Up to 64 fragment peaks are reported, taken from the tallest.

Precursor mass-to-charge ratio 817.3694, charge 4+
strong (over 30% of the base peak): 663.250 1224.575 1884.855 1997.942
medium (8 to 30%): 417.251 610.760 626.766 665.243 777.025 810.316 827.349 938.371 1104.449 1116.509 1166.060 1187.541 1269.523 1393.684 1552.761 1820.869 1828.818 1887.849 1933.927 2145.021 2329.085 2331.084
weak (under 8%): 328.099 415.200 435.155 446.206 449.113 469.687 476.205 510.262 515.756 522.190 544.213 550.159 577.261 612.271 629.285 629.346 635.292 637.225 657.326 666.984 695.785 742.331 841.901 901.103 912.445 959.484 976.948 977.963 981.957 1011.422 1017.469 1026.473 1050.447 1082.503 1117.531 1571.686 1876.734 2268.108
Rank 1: C[+119.0041]PETLFQPSFIGM[+15.9949]ESAGIHETTYNSIMK
Estimated confidence: 0.30
Could also be: C[+119.0041]PETLFQPSFIGMESAGIHETTYNSIM[+15.9949]K (prob. 0.10)
Explained peaks under the best match: 435.155 = int. M[+15.9949]ESA | 446.206 = int. NSIM | 449.113 = b3+ | 550.159 = b4+ | 663.250 = b5+ | 777.025 = y21+++ | 810.316 = b6+ | 938.371 = b7+ | 1104.449 = b9-H2O+ | 1116.509 = y20++ | 1269.523 = b10+ | 1393.684 = y12+ | 1884.855 = y17+ | 1933.927 = y18-CH4SO+ | 1997.942 = y18+ | 2145.021 = y19+ | 2329.085 = y21+

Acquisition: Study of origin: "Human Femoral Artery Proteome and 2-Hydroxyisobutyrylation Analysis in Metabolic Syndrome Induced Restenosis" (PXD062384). Derived from Homo sapiens. The digestion used trypsin. Mass spectrometer: timsTOF Pro. Note that fragments of known charge are reported as if singly charged.